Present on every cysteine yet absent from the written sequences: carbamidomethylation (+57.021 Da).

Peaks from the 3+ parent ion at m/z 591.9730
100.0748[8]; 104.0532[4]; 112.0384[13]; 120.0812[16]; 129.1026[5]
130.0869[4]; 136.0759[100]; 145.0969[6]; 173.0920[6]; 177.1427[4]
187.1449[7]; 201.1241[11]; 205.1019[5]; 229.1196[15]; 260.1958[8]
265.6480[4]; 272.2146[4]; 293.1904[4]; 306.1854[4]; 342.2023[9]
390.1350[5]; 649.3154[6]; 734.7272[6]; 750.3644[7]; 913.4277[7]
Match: ATIDLIYAYTMEELK
Match probability: 90%
Mods: none
Elemental formula: C81H128N16O26S
Calculated monoisotopic mass: 1772.8906 Da
Mass error: +3.7 ppm
Matched intensity: 61%
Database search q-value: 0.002
Ion assignments: 104.0532 (M immonium), 129.1026 (y1-H2O), 130.0869 (y1-NH3), 136.0759 (Y immonium), 145.0969 (a2), 173.0920 (b2), 260.1958 (y2), 342.2023 (internal-IDL), 649.3154 (y5), 750.3644 (y6), 913.4277 (y7)

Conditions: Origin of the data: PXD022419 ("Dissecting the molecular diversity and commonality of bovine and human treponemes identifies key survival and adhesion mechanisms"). Conditions of this sample: organism: Treponema pedis; material: cell pellet. Digestion protease: trypsin. Spectra from Q Exactive.